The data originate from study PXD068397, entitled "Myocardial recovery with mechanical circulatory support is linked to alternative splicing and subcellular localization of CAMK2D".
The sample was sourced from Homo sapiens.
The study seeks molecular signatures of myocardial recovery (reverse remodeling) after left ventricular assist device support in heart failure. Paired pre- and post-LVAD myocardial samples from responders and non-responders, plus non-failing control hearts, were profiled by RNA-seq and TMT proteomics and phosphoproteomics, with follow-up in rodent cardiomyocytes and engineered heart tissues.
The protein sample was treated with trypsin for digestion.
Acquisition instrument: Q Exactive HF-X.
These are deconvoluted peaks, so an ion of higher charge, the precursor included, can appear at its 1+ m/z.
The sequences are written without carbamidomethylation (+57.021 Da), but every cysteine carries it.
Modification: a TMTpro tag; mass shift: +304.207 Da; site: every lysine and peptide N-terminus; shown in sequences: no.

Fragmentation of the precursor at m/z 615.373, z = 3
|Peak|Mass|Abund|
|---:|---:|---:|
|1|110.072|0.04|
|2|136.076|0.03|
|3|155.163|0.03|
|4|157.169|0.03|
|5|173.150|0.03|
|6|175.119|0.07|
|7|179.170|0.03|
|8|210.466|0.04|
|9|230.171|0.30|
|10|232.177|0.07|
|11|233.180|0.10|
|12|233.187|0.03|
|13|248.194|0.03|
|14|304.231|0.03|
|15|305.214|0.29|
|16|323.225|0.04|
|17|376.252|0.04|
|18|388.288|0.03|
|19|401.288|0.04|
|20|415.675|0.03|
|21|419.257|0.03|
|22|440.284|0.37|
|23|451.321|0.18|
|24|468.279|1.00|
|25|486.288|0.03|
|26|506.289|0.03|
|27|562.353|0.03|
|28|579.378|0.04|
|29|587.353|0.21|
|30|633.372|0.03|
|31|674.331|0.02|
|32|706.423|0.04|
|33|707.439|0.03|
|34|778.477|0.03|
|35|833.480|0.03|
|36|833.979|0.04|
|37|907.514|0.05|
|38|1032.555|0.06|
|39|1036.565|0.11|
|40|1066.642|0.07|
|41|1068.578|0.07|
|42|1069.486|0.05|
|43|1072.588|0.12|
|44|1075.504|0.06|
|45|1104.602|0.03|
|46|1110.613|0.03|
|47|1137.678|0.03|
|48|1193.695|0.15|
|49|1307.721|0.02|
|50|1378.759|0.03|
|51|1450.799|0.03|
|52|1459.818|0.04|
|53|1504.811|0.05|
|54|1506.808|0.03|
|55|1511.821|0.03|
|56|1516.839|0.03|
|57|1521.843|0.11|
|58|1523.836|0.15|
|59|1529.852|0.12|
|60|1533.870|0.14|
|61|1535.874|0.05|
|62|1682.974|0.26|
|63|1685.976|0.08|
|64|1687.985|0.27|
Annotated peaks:
451.321 y(1)
579.378 y(2)
707.439 y(3)
778.477 y(4)
907.514 y(5)
1036.565 y(6)
376.252 b(1)
1066.642 b(4)
1137.678 b(5)
633.372 b(6) 2+
562.353 y(2)-NH3
305.214 intact tag
Proposed sequence: AKEEAQQK
Probability: 0.90
Modified residues: only the fixed ones
Theoretical neutral mass: 1843.0985 Da
Bonds covered: 7 of 7
Protein match: Dystrophin (DMD, P11532)
Taxon: Homo sapiens
Neutral mass: 1843.097 Da
Order taken from the database: none